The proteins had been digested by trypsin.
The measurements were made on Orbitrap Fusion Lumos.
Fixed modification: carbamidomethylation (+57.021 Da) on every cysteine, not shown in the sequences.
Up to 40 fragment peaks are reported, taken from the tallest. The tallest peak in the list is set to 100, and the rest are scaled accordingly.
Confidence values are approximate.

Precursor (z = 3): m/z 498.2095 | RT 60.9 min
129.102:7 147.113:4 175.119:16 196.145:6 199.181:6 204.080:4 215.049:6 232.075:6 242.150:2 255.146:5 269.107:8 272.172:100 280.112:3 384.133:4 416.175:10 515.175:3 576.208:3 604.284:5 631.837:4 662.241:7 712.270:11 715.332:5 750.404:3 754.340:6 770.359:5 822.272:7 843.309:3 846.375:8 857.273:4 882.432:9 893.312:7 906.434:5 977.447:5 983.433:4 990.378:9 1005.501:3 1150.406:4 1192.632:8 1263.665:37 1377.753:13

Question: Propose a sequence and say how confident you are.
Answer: ACFMHMDVNDPR, probability 99%

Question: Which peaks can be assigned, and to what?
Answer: y1 at 175.119, y2 at 272.172, y6 at 715.332, y7 at 846.375, y8 at 983.433, b2 at 232.075, b7 at 893.312, y2-17 at 255.146, a2 at 204.080, int MH at 269.107, int HMD at 384.133, int FMH at 416.175, int MHMD at 515.175, int CFMH at 576.208

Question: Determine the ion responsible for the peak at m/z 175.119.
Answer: For m/z 175.119, the assignment is y1: the last residue (R), charge 1+.

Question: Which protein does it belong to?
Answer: 15-hydroxyprostaglandin dehydrogenase (g.22184, A0A1B6EI92, Cuerna arida), residues 39 to 50 (not unique: other genes encoding it, 1).

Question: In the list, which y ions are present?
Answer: y1, y2, y6, y7 and y8.